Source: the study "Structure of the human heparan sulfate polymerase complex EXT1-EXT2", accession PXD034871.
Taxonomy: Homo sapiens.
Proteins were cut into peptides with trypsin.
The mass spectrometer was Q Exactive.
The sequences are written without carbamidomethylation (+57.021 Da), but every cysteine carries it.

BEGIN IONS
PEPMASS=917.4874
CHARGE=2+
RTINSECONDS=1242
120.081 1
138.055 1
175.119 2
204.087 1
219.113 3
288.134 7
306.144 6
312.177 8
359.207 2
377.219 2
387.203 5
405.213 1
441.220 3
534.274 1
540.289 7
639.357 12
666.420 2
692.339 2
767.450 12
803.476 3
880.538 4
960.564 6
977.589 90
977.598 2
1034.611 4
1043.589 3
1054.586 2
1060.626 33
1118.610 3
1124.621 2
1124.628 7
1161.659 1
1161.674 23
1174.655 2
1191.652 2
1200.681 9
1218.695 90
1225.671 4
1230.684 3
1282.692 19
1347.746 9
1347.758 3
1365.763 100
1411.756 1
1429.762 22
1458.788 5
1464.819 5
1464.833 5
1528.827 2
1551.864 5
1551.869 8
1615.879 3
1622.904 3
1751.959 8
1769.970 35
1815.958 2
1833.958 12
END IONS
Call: FASVFGTM[Oxidation]PLKVVEHR (firm, 99%)
Modifications: oxidation on M8 | Calculated mass: 1832.9607 Da | Precursor mass error: -0.3 ppm | Explained intensity: 81% | Bond coverage: 14 of 15 | Protein match: Exostosin-2 (EXT2, Q93063) | Protein positions: 680-695 | Species: Homo sapiens | Observed mass: 1832.960 Da
Fragment assignments: imm F = 120.081 | y1 = 175.119 | b2 = 219.113 | b3-H2O = 288.134 | b3 = 306.144 | y2 = 312.177 | a4 = 377.219 | b4-H2O = 387.203 | b4 = 405.213 | y3 = 441.220 | b5-H2O = 534.274 | y4 = 540.289 | y5 = 639.357 | internal PLKVVE = 666.420 | b7-H2O = 692.339 | y6 = 767.450 | y7 = 880.538 | y8-NH3 = 960.564 | y8 = 977.589 | y9-CH4SO = 1060.626 | y9 = 1124.621 | y10-CH4SO = 1161.674 | y11-CH4SO = 1218.695 | y10 = 1225.671 | b12-CH4SO = 1230.684 | y11 = 1282.692 | y12-CH4SO = 1365.763 | y12-H2O = 1411.756 | y12 = 1429.762 | b14-CH4SO = 1458.788 | y13-CH4SO = 1464.833 | y13 = 1528.827 | y14-CH4SO = 1551.864 | y15-CH4SO = 1622.904 | precursor = 1833.958